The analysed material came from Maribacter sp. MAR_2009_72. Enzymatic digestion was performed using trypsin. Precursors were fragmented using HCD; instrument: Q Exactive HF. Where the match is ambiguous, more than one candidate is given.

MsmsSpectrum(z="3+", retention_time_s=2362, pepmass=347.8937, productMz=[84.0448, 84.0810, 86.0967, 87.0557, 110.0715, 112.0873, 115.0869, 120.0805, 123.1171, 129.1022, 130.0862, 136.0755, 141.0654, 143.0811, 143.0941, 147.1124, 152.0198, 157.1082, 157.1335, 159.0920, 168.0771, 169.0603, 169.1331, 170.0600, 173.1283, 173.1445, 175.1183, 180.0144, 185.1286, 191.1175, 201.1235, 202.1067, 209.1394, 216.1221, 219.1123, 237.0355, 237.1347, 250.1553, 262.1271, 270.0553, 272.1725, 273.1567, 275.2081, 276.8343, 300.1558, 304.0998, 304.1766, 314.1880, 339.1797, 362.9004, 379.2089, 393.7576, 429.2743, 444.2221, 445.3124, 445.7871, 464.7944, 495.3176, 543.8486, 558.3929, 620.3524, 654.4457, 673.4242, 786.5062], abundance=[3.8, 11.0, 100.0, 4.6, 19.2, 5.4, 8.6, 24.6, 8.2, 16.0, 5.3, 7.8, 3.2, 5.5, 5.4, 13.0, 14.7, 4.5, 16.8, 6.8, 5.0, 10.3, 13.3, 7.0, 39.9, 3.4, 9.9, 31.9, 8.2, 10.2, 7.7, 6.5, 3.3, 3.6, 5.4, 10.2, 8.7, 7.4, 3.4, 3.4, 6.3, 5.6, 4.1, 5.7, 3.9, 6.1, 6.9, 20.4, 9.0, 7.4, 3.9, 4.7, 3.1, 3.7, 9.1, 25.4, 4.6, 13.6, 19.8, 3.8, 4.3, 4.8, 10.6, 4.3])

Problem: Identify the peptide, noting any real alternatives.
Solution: IAALDIGIKK
Estimated probability: 0.99
Other candidates: none

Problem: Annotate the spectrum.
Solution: 86.0967 imm. L/I; 157.1335 a2; 129.1022 y1-18; 147.1124 y1; 84.0810 imm. K-17; 673.4242 y6; 445.3124 y4; 185.1286 b2; 130.0862 y1-17; 393.7576 y7^2; 464.7944 y9^2; 786.5062 y7; 275.2081 y2; 300.1558 ALD internal; 558.3929 y5; 429.2743 y8^2

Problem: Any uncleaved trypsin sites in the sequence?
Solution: 1 altogether: after K9.

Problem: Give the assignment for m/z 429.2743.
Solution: What appears at m/z 429.2743 is y8^2, namely the last 8 residues (ALDIGIKK), charge 2+.

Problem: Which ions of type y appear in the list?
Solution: y1, y2, y4, y5, y6, y7, y8 and y9.